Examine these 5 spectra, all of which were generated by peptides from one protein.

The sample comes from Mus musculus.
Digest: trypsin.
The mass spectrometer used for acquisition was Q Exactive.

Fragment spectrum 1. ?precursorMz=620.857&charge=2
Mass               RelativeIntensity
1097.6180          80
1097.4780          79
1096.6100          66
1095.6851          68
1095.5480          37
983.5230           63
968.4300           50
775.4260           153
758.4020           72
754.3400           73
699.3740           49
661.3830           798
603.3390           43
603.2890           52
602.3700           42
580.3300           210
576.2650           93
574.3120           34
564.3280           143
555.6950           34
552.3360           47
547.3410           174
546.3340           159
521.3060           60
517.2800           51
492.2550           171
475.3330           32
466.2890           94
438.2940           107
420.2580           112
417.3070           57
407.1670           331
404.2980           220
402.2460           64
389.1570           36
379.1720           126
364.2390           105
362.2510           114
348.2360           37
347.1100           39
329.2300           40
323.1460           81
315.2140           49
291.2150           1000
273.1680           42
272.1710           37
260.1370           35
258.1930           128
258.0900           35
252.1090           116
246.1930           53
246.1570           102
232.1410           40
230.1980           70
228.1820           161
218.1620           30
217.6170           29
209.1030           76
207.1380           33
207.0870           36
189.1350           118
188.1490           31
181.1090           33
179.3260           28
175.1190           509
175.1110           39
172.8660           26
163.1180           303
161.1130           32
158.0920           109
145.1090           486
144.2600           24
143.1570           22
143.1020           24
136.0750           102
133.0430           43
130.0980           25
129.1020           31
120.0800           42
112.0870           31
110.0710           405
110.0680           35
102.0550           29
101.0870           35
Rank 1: [iTRAQ4plex]-LAHNPC[Carbamidomethyl]IK[iTRAQ4plex]
How sure: high
Assignments:
  110.07 immonium H
  133.04 immonium C(cam)
  145.11 tag ion
  181.11 internal-AH-CO
  209.10 internal-AH
  230.20 a(1)
  252.11 internal-HN
  258.09 internal-PC[Carbamidomethyl]
  258.19 b(1)
  291.22 y(1)
  323.15 internal-AHN
  329.23 b(2)
  404.30 y(2)
  438.29 a(3)
  466.29 b(3)
  552.34 a(4)
  564.33 y(3)
  580.33 b(4)
  661.38 y(4)
  758.40 y(5)-NH3
  775.43 y(5)
  983.52 y(7)

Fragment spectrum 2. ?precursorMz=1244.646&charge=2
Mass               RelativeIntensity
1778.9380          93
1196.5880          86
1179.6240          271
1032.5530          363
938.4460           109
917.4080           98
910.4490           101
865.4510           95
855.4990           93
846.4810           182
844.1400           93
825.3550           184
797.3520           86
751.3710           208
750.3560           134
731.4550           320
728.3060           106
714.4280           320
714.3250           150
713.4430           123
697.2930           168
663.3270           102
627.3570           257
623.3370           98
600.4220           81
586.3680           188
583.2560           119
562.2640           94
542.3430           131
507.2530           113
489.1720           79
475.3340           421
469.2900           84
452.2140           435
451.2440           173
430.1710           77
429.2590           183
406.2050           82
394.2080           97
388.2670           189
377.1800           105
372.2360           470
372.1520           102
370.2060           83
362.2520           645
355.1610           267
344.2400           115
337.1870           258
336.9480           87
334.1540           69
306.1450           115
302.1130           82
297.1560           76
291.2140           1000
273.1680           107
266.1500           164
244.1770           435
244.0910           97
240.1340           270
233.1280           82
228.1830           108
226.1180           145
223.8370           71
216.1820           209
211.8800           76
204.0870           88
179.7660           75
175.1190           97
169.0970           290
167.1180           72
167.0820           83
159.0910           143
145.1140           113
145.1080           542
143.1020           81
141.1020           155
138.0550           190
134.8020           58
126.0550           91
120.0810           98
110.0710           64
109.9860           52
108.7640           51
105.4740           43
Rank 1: [iTRAQ4plex]-VQPPAADMNQLFWDQQLAK[iTRAQ4plex]
How sure: high
Assignments:
  120.08 immonium F
  145.11 tag ion
  159.09 immonium W
  216.18 a(1)
  240.13 internal-PAA
  244.18 b(1)
  266.15 internal-PPA
  291.21 y(1)
  337.19 internal-PPAA
  344.24 a(2)
  355.16 internal-PAAD
  362.25 y(2)
  370.21 internal-QQL
  372.15 internal-DQQ
  372.24 b(2)
  394.21 internal-QPPA
  430.17 internal-WDQ
  452.21 internal-PPAAD
  469.29 b(3)
  475.33 y(3)
  489.17 internal-DMNQ
  562.26 internal-LFWD
  583.26 internal-PPAADM
  586.37 y(4)-NH3
  714.43 y(5)-NH3
  731.46 y(5)
  846.48 y(6)
  1032.55 y(7)
  1179.62 y(8)
  1196.59 b(10)

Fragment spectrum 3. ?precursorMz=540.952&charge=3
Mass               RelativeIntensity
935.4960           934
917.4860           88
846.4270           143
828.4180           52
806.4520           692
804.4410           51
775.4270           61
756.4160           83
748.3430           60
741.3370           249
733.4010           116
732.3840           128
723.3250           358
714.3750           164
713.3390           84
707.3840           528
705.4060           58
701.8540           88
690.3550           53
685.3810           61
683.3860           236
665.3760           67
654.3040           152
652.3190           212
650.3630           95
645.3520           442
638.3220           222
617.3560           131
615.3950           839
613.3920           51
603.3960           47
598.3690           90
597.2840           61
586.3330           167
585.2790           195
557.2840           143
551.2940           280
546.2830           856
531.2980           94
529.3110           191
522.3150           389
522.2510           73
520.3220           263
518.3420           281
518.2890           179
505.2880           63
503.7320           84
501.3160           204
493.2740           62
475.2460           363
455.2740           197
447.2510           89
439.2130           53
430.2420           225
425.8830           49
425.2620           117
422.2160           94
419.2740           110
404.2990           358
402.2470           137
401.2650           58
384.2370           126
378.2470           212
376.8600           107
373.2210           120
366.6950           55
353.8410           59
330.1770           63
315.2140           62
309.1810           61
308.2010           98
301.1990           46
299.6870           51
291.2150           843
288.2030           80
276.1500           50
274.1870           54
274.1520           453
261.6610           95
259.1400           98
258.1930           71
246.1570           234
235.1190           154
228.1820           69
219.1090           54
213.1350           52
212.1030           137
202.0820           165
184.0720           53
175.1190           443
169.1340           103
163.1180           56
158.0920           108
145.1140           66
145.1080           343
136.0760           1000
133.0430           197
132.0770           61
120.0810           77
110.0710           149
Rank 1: [iTRAQ4plex]-IGC[Carbamidomethyl]AVSNC[Carbamidomethyl]PNLK[iTRAQ4plex]
How sure: high
Assignments:
  133.04 immonium C(cam)
  145.11 tag ion
  258.19 b(1)
  274.19 y(1)-NH3
  291.22 y(1)
  299.69 y(4)-NH3(2+)
  308.20 y(4)(2+)
  315.21 b(2)
  404.30 y(2)
  447.25 a(3)
  475.25 b(3)
  501.32 y(3)-NH3
  518.29 a(4)
  518.34 y(3)
  546.28 b(4)
  598.37 y(4)-NH3
  615.40 y(4)
  617.36 a(5)
  645.35 b(5)
  714.38 b(6)-H2O
  732.38 b(6)
  775.43 y(5)
  828.42 b(7)-H2O
  846.43 b(7)

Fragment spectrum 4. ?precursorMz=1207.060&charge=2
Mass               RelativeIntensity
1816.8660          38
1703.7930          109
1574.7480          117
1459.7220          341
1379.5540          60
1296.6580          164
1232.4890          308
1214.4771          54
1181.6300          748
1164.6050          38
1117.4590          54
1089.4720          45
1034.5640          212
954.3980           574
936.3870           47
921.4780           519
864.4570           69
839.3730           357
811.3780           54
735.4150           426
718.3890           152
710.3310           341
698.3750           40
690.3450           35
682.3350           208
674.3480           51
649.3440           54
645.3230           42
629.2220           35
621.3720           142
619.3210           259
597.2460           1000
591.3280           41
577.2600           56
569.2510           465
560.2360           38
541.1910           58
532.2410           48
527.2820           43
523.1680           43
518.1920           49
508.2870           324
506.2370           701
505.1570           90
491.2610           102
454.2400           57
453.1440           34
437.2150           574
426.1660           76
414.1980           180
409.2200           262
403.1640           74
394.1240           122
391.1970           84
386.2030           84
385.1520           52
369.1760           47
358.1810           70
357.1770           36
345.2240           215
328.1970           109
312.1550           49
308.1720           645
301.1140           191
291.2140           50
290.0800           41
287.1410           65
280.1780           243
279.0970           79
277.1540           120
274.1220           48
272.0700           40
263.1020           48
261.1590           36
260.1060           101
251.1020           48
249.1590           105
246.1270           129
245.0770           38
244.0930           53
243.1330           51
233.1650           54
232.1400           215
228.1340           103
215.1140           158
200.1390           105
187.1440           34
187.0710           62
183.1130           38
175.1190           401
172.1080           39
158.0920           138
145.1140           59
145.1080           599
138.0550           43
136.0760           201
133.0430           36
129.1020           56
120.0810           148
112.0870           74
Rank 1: [iTRAQ4plex]-YEC[Carbamidomethyl]LEDYDFIGENIYLGR
How sure: high
Assignments:
  112.09 immonium R-NH3
  120.08 immonium F
  133.04 immonium C(cam)
  136.08 immonium Y
  145.11 tag ion
  158.09 y(1)-NH3
  175.12 y(1)
  187.07 internal-GE
  200.14 internal-NI-CO
  215.11 y(2)-NH3
  228.13 internal-NI
  232.14 y(2)
  233.17 internal-FI-CO
  243.13 internal-LE
  244.09 internal-EN
  245.08 internal-ED
  246.13 internal-C[Carbamidomethyl]L-CO
  249.16 internal-IY-CO
  251.10 internal-DY-CO
  261.16 internal-FI
  263.10 internal-DF
  272.07 internal-EC[Carbamidomethyl]-H2O
  274.12 internal-C[Carbamidomethyl]L
  277.15 internal-IY
  279.10 internal-DY
  280.18 a(1)
  290.08 internal-EC[Carbamidomethyl]
  301.11 internal-GEN
  308.17 b(1)
  328.20 y(3)-NH3
  345.22 y(3)
  357.18 internal-ENI
  385.15 internal-EC[Carbamidomethyl]L-H2O
  391.20 internal-NIY
  394.12 internal-DYD
  403.16 internal-EC[Carbamidomethyl]L
  409.22 a(2)
  414.20 internal-IGEN
  426.17 internal-YDF
  437.22 b(2)
  491.26 y(4)-NH3
  508.29 y(4)
  518.19 internal-C[Carbamidomethyl]LED
  523.17 internal-EDYD
  541.19 internal-DYDF
  569.25 a(3)
  597.25 b(3)
  621.37 y(5)
  682.34 a(4)
  710.33 b(4)
  718.39 y(6)-NH3
  735.42 y(6)
  811.38 a(5)
  839.37 b(5)
  864.46 y(7)
  921.48 y(8)
  936.39 b(6)-H2O
  954.40 b(6)
  1034.56 y(9)
  1089.47 a(7)
  1117.46 b(7)
  1164.61 y(10)-NH3
  1181.63 y(10)
  1214.48 b(8)-H2O
  1232.49 b(8)
  1296.66 y(11)
  1379.55 b(9)
  1459.72 y(12)
  1574.75 y(13)
  1703.79 y(14)
  1816.87 y(15)

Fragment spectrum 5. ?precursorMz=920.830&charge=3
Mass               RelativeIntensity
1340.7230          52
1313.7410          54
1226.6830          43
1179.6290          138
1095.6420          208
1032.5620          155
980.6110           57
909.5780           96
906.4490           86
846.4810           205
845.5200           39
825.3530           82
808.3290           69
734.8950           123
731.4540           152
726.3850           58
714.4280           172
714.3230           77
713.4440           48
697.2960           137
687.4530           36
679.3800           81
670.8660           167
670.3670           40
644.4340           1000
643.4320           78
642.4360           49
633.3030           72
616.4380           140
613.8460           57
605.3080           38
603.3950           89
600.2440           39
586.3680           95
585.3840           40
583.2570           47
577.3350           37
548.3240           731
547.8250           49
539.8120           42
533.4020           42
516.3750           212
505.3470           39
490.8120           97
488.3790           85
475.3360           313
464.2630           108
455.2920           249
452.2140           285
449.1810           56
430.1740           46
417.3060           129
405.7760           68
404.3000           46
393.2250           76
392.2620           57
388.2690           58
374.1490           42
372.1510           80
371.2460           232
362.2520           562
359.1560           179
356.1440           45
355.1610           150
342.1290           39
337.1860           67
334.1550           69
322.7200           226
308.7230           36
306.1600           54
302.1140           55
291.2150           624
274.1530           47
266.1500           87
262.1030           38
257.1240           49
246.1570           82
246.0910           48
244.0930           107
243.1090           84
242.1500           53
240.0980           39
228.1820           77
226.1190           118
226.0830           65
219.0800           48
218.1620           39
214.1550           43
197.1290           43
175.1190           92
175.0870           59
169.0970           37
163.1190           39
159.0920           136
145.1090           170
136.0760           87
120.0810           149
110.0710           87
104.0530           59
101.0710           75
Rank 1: [iTRAQ4plex]-K[iTRAQ4plex]VQPPAADMNQLFWDQQLAK[iTRAQ4plex]
How sure: high
Assignments:
  101.07 immonium Q
  104.05 immonium M
  120.08 immonium F
  145.11 tag ion
  159.09 immonium W
  169.10 internal-PA
  214.16 internal-QL-CO
  226.12 internal-QP
  242.15 internal-QL
  243.11 internal-NQ
  244.09 internal-DQ
  246.09 internal-MN
  257.12 internal-QQ
  266.15 internal-PPA
  291.22 y(1)
  302.11 internal-WD
  306.16 internal-FW-CO
  322.72 b(3)(2+)
  334.16 internal-FW
  337.19 internal-PPAA
  355.16 internal-PAAD
  362.25 y(2)
  371.25 b(4)(2+)
  372.15 internal-DQQ
  374.15 internal-MNQ
  417.31 b(1)
  430.17 internal-WDQ
  449.18 internal-FWD
  452.21 internal-PPAAD
  455.29 b(6)(2+)
  475.34 y(3)
  488.38 a(2)
  490.81 b(7)(2+)
  516.38 b(2)
  539.81 b(8)-NH3(2+)
  548.32 b(8)(2+)
  583.26 internal-PPAADM
  585.38 y(4)-H2O
  586.37 y(4)-NH3
  600.24 internal-PAADMN
  603.40 y(4)
  613.85 b(9)(2+)
  616.44 a(3)
  644.43 b(3)
  670.87 b(10)(2+)
  714.43 y(5)-NH3
  726.39 b(11)-NH3(2+)
  731.45 y(5)
  734.90 b(11)(2+)
  846.48 y(6)
  909.58 b(6)
  980.61 b(7)
  1032.56 y(7)
  1095.64 b(8)
  1179.63 y(8)
  1226.68 b(9)
  1340.72 b(10)

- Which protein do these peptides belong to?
  GLIPR1-like protein 1 (Glipr1l1, Q9DAG6).

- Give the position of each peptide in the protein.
  KVQPPAADMNQLFWDQQLAK (55-74), VQPPAADMNQLFWDQQLAK (56-74), LAHNPCIK (85-92), YECLEDYDFIGENIYLGR (95-112), IGCAVSNCPNLK (156-167).

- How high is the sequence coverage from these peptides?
  58 of 236 residues; coverage 25%.